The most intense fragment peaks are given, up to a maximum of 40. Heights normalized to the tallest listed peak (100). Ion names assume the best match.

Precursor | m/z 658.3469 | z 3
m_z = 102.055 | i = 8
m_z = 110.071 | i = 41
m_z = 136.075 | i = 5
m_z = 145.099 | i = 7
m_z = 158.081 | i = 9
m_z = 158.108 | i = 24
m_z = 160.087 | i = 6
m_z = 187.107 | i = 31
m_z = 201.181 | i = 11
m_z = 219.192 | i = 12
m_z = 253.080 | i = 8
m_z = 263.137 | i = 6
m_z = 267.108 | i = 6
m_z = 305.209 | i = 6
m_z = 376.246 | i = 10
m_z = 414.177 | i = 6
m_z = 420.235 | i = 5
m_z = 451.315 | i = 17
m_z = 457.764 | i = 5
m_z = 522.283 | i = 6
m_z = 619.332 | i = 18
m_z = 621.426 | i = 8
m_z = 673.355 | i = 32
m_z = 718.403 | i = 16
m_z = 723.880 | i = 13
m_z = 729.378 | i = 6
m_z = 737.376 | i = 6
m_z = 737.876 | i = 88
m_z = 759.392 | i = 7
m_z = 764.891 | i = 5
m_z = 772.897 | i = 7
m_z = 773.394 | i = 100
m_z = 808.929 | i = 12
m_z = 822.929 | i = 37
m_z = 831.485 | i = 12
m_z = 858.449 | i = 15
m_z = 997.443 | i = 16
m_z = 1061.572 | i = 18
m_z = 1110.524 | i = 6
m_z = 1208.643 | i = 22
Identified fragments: 102.055 immonium E | 110.071 immonium H | 187.107 y2 | 267.108 internal-HE | 305.209 whole tag | 376.246 b1 | 414.177 internal-EFH | 619.332 b3 | 673.355 b9^2 | 718.403 b4 | 737.876 b10^2 | 773.394 b11^2 | 822.929 b12^2 | 831.485 b5 | 858.449 b13^2 | 1061.572 b7 | 1208.643 b8
Candidate sequences:
1. [+304.2054]-ANEVITEFHEAVAAAP: firm
Calculated mass: 1972.0209 Da | Intensity explained: 69% | Bond coverage: 12 of 15 | Source protein: Tumor protein D54 (C7M84_004607, A0A423TJZ6) | Location: 475-490 | Residues whose order the peaks leave open: N2-E3, T6-E7, A15-P16

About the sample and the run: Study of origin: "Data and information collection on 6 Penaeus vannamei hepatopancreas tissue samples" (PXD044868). The sample analysed here came from Penaeus vannamei. Sample details: material: hepatopancreas; treatment: white spot syndrome virus infection; time: 12 h post infection. Protease: trypsin. Analysis was carried out on Q Exactive HF.